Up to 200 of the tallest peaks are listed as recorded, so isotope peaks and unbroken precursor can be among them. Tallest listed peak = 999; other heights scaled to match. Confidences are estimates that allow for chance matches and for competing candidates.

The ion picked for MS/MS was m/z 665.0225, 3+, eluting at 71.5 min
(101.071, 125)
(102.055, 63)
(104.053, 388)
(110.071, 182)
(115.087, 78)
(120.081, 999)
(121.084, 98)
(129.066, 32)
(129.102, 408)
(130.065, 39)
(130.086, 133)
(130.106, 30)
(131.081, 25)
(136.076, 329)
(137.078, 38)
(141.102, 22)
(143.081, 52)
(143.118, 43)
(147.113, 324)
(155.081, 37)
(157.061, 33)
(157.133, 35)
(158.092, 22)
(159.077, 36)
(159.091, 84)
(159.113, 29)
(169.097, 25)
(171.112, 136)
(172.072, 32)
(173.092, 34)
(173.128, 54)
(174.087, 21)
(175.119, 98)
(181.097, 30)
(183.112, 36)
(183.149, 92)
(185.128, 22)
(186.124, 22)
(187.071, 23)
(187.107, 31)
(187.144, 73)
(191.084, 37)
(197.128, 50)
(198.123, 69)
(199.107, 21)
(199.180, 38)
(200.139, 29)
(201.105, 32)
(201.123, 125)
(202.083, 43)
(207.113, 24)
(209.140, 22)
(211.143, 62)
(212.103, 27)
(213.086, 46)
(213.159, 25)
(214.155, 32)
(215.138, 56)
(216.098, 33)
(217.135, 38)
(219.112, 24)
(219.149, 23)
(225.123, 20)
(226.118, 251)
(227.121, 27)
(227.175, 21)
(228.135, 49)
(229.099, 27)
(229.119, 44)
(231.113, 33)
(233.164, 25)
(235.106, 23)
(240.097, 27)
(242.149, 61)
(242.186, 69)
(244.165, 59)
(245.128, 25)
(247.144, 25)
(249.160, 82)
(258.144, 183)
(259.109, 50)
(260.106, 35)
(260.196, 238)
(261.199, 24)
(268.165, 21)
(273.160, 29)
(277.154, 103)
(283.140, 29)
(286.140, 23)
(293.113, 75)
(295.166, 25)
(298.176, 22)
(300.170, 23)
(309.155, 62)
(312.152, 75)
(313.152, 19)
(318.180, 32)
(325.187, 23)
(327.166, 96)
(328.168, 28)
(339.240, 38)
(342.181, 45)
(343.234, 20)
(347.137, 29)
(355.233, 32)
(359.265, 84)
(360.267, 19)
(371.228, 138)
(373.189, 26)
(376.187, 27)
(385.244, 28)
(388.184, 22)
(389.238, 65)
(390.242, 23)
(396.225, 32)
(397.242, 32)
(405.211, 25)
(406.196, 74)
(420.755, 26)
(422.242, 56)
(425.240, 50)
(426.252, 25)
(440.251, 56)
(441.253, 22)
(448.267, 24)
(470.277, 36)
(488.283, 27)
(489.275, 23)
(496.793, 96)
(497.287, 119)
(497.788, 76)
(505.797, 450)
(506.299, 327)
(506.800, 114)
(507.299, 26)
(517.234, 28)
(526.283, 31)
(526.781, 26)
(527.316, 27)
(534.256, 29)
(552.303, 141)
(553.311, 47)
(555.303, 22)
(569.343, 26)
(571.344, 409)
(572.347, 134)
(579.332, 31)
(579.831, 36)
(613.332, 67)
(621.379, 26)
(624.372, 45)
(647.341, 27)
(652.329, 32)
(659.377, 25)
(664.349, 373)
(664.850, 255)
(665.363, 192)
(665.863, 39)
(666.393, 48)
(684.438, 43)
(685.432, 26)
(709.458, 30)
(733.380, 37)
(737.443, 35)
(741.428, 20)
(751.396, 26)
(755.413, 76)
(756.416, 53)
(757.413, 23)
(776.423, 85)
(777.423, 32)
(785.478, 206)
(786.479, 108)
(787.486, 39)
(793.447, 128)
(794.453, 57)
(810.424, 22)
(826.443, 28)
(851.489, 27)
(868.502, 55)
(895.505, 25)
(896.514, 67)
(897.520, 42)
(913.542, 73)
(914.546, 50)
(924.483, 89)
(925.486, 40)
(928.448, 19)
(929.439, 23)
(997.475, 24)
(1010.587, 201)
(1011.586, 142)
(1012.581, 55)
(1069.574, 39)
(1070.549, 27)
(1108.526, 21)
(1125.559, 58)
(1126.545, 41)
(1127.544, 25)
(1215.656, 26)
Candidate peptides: {"MPLKVDALNSMQLYEIK": "very strong"}
Modifications: none
Molecular formula: C89H149N21O26S2
Calculated mass: 1992.0424 Da
Error: +1.6 ppm
Explained intensity: 28%
Backbone bonds with an ion: 12 of 16
Order not shown by the fragments: M1-P2, D6-A7, N9-S10, Q12-L13
Peak assignments: imm. Q at 101.071, imm. E at 102.055, imm. M at 104.053, y1-H2O at 129.102, y1-NH3 at 130.086, y1-H2O 13C at 130.106, imm. Y at 136.076, imm. Y 13C at 137.078, y1 at 147.113, a2 at 201.105, b2 at 229.099, y2-H2O at 242.186, y2 at 260.196, y2 13C at 261.199, internal VDA at 286.140, internal PLK at 339.240, b3 at 342.181, internal SMQ at 347.137, y3-H2O at 371.228, internal MQL at 373.189, internal LYE-H2O at 388.184, y3 at 389.238, y3 13C at 390.242, internal QLY at 405.211, internal LYE at 406.196, b4 at 470.277, b10-H2O++ at 526.283, b10-H2O++ 13C at 526.781, internal QLYE at 534.256, y4 at 552.303, y4 13C at 553.311, b5 at 569.343, internal PLKVDA at 624.372, b7 at 755.413, b7 13C at 756.416, b7 13C2 at 757.413, y6-NH3 at 776.423, y6-NH3 13C at 777.423, y6 at 793.447, y6 13C at 794.453, y14++ at 826.443, b8 at 868.502, y7 at 924.483, y7 13C at 925.486, b10 at 1069.574, y9-NH3 at 1108.526, y9 at 1125.559

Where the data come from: Species sampled: Drosophila melanogaster. The enzyme used for digestion was trypsin. Instrument = Q Exactive; fragmentation = HCD.